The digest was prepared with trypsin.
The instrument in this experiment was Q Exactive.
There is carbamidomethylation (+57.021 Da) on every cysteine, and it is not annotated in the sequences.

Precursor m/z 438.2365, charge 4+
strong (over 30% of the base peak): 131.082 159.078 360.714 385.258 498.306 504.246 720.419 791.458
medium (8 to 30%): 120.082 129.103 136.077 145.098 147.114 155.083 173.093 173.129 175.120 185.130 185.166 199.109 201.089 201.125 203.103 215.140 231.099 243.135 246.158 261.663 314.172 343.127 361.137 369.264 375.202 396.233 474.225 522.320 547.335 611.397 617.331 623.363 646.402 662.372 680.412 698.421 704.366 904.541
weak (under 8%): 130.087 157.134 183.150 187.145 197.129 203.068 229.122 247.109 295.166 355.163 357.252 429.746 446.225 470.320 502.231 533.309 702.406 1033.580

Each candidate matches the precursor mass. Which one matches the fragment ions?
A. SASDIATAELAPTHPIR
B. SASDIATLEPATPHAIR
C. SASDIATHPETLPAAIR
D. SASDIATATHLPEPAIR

A.

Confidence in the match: 99%
Annotated peaks: y6 720.419; y3 385.258; y6^2 360.714; a2 131.082; y7 791.458; b2 159.078; y1 175.120; internal-AT 173.093; internal-EL-CO 215.140; y4 522.320; b4 361.137; y5 623.363; internal-AE 201.089; y4^2 261.663; internal-AT-H2O 155.083; y7^2 396.233; internal-AT-CO 145.098; internal-DI-CO 201.125; internal-EL 243.135; internal-AEL 314.172; b4-H2O 343.127; internal-IA 185.130; y8 904.541; b5 474.225; internal-PT 199.109; internal-IA-CO 157.134; internal-SD 203.068; a5 446.225; internal-DI 229.122; y9 1033.580; y6-H2O 702.406